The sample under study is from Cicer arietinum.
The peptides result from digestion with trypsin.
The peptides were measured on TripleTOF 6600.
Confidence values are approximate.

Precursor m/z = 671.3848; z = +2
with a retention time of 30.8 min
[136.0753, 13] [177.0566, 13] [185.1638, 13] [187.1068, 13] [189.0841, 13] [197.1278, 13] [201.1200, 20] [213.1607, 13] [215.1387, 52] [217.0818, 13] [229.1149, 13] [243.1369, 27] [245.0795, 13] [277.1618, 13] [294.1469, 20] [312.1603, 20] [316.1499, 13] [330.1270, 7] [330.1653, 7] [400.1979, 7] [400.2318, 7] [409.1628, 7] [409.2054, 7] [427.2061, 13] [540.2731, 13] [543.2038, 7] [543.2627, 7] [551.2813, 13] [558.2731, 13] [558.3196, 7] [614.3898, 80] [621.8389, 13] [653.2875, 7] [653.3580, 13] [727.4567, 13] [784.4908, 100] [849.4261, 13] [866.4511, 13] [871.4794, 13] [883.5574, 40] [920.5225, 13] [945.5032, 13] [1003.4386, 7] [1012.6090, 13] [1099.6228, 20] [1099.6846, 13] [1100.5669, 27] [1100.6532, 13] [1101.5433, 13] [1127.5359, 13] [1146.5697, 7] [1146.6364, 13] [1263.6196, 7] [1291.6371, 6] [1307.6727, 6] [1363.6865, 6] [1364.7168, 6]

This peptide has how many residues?
It contains 13 residues.

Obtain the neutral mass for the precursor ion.
The calculation (m/z − 1.00728) × 2 returns 1340.755 Da.

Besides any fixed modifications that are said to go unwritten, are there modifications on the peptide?
No reportable modification.

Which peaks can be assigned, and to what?
ion	m/z
y6	614.3898
y7 +L	727.4567
y8 +G	784.4908
y9 +V	883.5574
y10 +E	1012.6090
y11 +S	1099.6228
b2 +EL	243.1369
b3 +S	330.1653
b5 +EV	558.2731
b3-18	312.1603
b5-18	540.2731
b9-18	920.5225
a2	215.1387
LV-28 internal	185.1638
LV internal	213.1607
SE internal	217.0818
SEV internal	316.1499

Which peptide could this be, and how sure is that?
ELSEVGLPLVASK [0.99]

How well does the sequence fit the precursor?
The theoretical m/z is 671.3848, which gives an error of -0.1 ppm.

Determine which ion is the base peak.
That's y8 at m/z 784.4908, in other words the last 8 residues (GLPLVASK), charge 1+.